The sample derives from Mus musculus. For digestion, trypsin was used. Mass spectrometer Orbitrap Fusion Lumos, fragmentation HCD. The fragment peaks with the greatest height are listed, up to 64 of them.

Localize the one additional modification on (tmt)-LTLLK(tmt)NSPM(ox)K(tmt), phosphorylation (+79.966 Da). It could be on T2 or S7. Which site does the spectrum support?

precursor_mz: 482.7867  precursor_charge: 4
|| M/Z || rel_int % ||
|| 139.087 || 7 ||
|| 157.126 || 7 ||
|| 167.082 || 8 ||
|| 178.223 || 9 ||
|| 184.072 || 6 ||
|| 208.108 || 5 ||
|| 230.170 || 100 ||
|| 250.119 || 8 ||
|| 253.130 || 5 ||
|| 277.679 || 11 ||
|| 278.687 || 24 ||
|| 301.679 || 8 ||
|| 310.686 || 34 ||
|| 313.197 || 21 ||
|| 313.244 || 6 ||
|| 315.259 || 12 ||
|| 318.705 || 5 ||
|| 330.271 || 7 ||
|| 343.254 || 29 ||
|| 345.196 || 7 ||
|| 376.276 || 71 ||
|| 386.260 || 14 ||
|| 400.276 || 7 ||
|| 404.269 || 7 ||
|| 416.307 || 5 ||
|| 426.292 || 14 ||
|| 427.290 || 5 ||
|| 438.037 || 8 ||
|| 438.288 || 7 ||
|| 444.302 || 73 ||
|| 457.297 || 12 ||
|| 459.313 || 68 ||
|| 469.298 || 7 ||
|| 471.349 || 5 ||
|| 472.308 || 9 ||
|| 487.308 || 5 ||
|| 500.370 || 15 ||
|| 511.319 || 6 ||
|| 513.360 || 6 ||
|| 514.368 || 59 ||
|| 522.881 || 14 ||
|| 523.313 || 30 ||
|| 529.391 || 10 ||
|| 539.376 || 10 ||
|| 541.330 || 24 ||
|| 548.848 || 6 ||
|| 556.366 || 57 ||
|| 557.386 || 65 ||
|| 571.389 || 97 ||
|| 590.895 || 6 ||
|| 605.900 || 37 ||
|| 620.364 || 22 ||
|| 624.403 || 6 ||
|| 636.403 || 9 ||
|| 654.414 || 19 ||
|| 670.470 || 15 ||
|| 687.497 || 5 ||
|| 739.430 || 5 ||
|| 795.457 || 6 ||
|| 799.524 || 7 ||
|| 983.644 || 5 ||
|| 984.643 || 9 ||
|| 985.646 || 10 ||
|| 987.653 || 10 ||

The evidence from b2+ at 444.302, b3+ at 557.386 and b6++ at 571.389 fits S7 and not T2. S7 carries the modification: (tmt)-LTLLK(tmt)NS(ph)PM(ox)K(tmt).

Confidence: confident, 99%
Peak identities: y1+ 376.276, y2+ 523.313, y3+ 620.364, y3++ 310.686, b1+ 343.254, b2+ 444.302, b3+ 557.386, b4+ 670.470, b5++ 514.368, b6++ 571.389, y2-CH4SO+ 459.313, y3-CH4SO+ 556.366, y3-CH4SO++ 278.687, y4-H3PO4++ 345.196, b2-H2O+ 426.292, b3-H2O+ 539.376, b7-H3PO4++ 605.900, a1+ 315.259, a2+ 416.307, a3+ 529.391, internal LK(tmt) 471.349, internal K(tmt)N 472.308, whole tag 230.170